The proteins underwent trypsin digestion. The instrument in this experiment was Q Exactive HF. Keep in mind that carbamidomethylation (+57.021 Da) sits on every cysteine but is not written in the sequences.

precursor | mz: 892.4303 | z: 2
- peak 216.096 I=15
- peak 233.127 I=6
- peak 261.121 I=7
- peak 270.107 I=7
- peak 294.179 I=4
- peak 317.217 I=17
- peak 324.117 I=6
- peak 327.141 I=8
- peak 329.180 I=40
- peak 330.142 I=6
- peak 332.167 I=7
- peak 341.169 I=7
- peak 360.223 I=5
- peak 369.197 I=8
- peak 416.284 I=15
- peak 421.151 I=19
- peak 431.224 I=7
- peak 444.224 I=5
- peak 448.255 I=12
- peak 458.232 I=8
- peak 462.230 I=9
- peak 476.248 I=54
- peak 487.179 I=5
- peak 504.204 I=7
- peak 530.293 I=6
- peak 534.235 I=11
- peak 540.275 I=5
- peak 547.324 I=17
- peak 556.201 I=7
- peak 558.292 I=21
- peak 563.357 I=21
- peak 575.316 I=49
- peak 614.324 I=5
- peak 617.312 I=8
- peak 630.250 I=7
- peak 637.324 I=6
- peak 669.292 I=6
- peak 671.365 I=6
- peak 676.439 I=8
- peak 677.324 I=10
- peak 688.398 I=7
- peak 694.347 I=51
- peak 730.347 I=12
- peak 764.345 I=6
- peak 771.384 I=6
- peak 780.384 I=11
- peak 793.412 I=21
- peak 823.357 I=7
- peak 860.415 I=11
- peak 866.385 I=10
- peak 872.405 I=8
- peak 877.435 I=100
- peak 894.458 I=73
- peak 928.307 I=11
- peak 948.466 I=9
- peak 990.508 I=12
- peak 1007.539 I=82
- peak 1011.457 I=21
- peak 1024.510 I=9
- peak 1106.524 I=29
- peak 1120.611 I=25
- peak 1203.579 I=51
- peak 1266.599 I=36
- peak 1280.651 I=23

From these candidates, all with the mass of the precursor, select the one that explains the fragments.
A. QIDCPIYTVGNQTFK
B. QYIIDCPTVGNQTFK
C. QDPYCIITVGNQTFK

The answer is C.

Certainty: confident
Fragment assignments:
a2	216.096
y2	294.179
b3-17	324.117
PYC internal	421.151
b4-17	487.179
b4	504.204
PYCI internal	534.235
y5	637.324
y6-17	677.324
y6	694.347
y7	793.412
y8-17	877.435
y8	894.458
y9-17	990.508
y9	1007.539
y11	1280.651